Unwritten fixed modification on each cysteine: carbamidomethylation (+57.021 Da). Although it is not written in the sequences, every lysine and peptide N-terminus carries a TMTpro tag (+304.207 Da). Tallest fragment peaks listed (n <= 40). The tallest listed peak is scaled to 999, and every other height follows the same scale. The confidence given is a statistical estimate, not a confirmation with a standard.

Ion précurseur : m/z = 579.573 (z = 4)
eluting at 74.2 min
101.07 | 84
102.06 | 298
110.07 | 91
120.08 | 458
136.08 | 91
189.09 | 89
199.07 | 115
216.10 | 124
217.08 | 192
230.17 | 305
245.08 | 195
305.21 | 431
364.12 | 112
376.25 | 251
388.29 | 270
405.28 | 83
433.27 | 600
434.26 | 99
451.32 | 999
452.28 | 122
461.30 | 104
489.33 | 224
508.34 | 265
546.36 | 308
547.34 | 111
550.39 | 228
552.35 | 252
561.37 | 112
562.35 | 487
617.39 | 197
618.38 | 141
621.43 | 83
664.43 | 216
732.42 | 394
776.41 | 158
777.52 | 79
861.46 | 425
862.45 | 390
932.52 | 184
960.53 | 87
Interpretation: ALGADEVFSESQLNVK, 0.99
Modified residues: only the fixed ones; Elemental formula: C90[13C]14H169N21[15N]4O33; Theoretical neutral mass: 2314.2666 Da; Intensity explained: 57%; Cleavages seen: 11 of 15; Species: Arabidopsis thaliana; Precursor neutral mass: 2314.263 Da
Fragment ions:
101.07	immonium Q
102.06	immonium E
120.08	immonium F
189.09	internal SE-CO
199.07	internal SE-H2O
216.10	internal SQ
217.08	internal SE
245.08	internal DE
305.21	intact tag
376.25	b1
451.32	y1
489.33	b2
546.36	b3
550.39	y2
617.39	b4
664.43	y3
732.42	b5
777.52	y4
861.46	b6
960.53	b7

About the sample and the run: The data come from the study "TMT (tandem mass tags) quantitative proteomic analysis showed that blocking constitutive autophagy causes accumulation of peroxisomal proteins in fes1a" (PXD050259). Biological source: Arabidopsis thaliana. Sample details: material: seedlings; medium: MS solid medium. Proteolysis: trypsin. Precursors were fragmented using HCD; instrument: Q Exactive HF.